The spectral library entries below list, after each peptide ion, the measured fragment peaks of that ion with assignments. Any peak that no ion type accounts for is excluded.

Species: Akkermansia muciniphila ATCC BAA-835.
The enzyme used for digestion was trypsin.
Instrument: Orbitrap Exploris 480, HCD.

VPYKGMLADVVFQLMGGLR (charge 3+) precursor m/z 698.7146
(101.071,5.2) (imm. Q)
(104.053,2.3) (imm. M)
(120.081,36.6) (imm. F)
(158.093,1.7) (y1-17)
(169.133,3.9) (a2)
(171.150,2.5) (int VV-28)
(175.119,8.6) (y1)
(187.108,3.3) (int DV-28)
(197.129,5.2) (b2)
(199.145,1.9) (int VV)
(214.156,1.6) (int QL-28)
(215.102,2.8) (int DV)
(219.149,5.1) (int VF-28)
(242.151,1.7) (int QL)
(247.145,3.7) (int VF)
(267.148,1.6) (y5^2)
(276.134,22.3) (int FQ)
(286.142,2.3) (int ADV)
(288.204,1.5) (y2)
(300.155,1.8) (int LAD)
(345.226,7.7) (y3)
(360.193,2.0) (b3)
(375.202,4.9) (int VFQ)
(385.217,4.5) (y4-17)
(387.721,2.1) (y7^2)
(389.218,9.7) (int PYK)
(402.246,47.4) (y4)
(452.736,4.1) (y8-17^2)
(461.250,4.3) (y8^2)
(479.248,1.7) (b9-18^2)
(488.251,45.8) (b9^2)
(502.269,2.8) (y9-17^2)
(516.263,4.0) (y5-17)
(533.286,73.5) (y5)
(537.786,30.2) (b10^2)
(577.282,1.6) (int PYKGM)
(587.320,6.9) (b11^2)
(629.344,1.9) (y6-17)
(646.370,77.8) (y6)
(660.857,2.1) (b12^2)
(676.351,4.3) (b6)
(724.886,3.0) (b13^2)
(757.405,13.8) (y7-17)
(774.429,65.1) (y7)
(781.422,1.8) (b14^2)
(789.435,7.3) (b7)
(860.469,8.2) (b8)
(904.467,7.0) (y8-17)
(921.497,100.0) (y8)
(957.489,3.4) (b9-18)
(975.496,52.8) (b9)
(1003.530,4.0) (y9-17)
(1020.566,25.6) (y9)
(1046.564,4.4) (a10)
(1056.555,2.0) (b10-18)
(1074.565,54.9) (b10)
(1119.625,2.4) (y10)
(1173.634,24.9) (b11)
(1234.660,2.0) (y11)
(1320.698,4.8) (b12)
Confidence: high, 99%

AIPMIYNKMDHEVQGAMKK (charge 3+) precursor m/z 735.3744
(104.054,3.0) (imm. M)
(110.071,2.9) (imm. H)
(129.102,18.9) (y1-18)
(130.086,4.1) (y1-17)
(136.075,2.4) (imm. Y)
(147.113,7.5) (y1)
(157.133,39.7) (a2)
(185.128,9.2) (b2)
(201.106,18.7) (int PM-28)
(229.100,24.7) (int PM)
(260.142,3.0) (int KM)
(275.207,5.3) (y2)
(342.184,9.9) (int IPM)
(505.249,2.8) (int PMIY)
(514.273,5.5) (y9^2)
(534.310,5.2) (y5)
(619.287,2.1) (int PMIYN)
(637.307,2.0) (y11^2)
(641.647,3.8) (y16^3)
(645.339,2.3) (y6-17)
(662.366,6.2) (y6)
(673.999,100.0) (y17^3)
(701.355,3.3) (y12^2)
(747.390,2.2) (int PMIYNK)
(758.374,8.1) (y13^2)
(761.437,8.7) (y7)
(830.897,2.5) (y14-18^2)
(831.398,3.2) (y14-17^2)
(839.906,27.6) (y14^2)
(887.443,3.7) (y15-18^2)
(890.477,6.5) (y8)
(896.448,42.1) (y15^2)
(953.458,3.3) (y16-17^2)
(961.969,23.7) (y16^2)
(1001.488,3.7) (y17-18^2)
(1001.984,6.8) (y17-17^2)
(1010.496,54.9) (y17^2)
(1142.562,4.3) (y10)
(1273.603,6.3) (y11)
(1515.749,1.9) (y13)
Confidence: high, 99%

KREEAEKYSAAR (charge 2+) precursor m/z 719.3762
(112.086,1.5) (imm. R-17)
(157.109,2.0) (y1-18)
(175.119,16.0) (y1)
(267.193,1.4) (b2-18)
(268.177,6.2) (b2-17)
(285.202,4.2) (b2)
(404.219,1.7) (y4)
(414.243,2.1) (b3)
(543.294,7.1) (b4)
(567.288,3.0) (y5)
(596.790,1.9) (b10^2)
(597.293,2.0) (b5-17)
(632.322,5.8) (b11^2)
(646.813,2.4) (y11-17^2)
(655.328,15.5) (y11^2)
(695.384,11.5) (y6)
(710.370,24.8) (prec-18^2)
(710.863,100.0) (prec-17^2)
(743.372,10.1) (b6)
(824.426,2.1) (y7)
(871.468,3.2) (b7)
(895.466,10.1) (y8)
(1017.519,1.9) (b8-17)
(1024.510,5.5) (y9)
(1034.512,1.9) (b8)
(1135.549,3.4) (y10-18)
(1153.553,16.1) (y10)
(1235.640,3.5) (a11)
(1263.627,10.5) (b11)
Confidence: high, 99%

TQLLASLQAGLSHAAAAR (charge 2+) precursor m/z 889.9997
(110.071,38.1) (imm. H)
(175.119,26.3) (y1)
(230.114,100.0) (b2)
(343.198,96.4) (b3)
(388.231,11.2) (y4)
(456.285,22.5) (b4)
(459.272,11.7) (y5)
(527.320,16.6) (b5)
(596.332,31.0) (y6)
(683.358,34.0) (y7)
(709.422,11.5) (b7-18)
(775.445,13.3) (y16^2)
(775.944,14.5) (y16^2 isotope)
(796.437,16.5) (y8)
(853.464,72.4) (y9)
(881.493,17.2) (prec-17^2)
(924.501,74.6) (y10)
(1035.531,16.0) (y11-17)
(1052.561,86.9) (y11)
(1165.645,38.9) (y12)
(1252.676,78.2) (y13)
(1323.716,70.7) (y14)
(1436.805,24.3) (y15)
(1437.797,26.7) (y15 isotope)
Confidence: high, 99%

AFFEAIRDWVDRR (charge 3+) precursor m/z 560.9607
(112.087,5.2) (imm. R-17)
(120.081,100.0) (imm. F)
(157.108,3.8) (y1-18)
(166.113,56.0) (y2^2)
(175.119,36.2) (y1)
(191.118,90.6) (a2)
(219.113,31.9) (b2)
(249.124,3.0) (int FE-28)
(273.160,2.4) (y4^2)
(277.119,4.4) (int FE)
(313.207,3.2) (y2-18)
(314.194,3.9) (y2-17)
(331.219,17.8) (y2)
(348.158,3.5) (int FEA)
(366.201,65.5) (y5^2)
(446.248,2.7) (y3)
(488.255,40.3) (y11^3)
(501.765,3.1) (y7^2)
(537.279,52.0) (y12^3)
(549.797,5.2) (y8-17^2)
(558.306,5.3) (y8^2)
(584.819,12.5) (y9-18^2)
(585.315,21.2) (y9-17^2)
(593.825,15.5) (y9^2)
(649.339,25.8) (y10-18^2)
(649.837,32.7) (y10-17^2)
(658.346,29.7) (y10^2)
(714.366,11.7) (y5-17)
(722.875,52.1) (y11-18^2)
(723.372,77.1) (y11-17^2)
(731.397,3.6) (y5)
(731.881,66.9) (y11^2)
(796.413,7.5) (y12-18^2)
(796.907,12.0) (y12-17^2)
(805.418,11.0) (y12^2)
(828.418,3.8) (y6-18)
(950.474,28.8) (b8)
(1350.654,11.9) (b11)
Confidence: high, 99%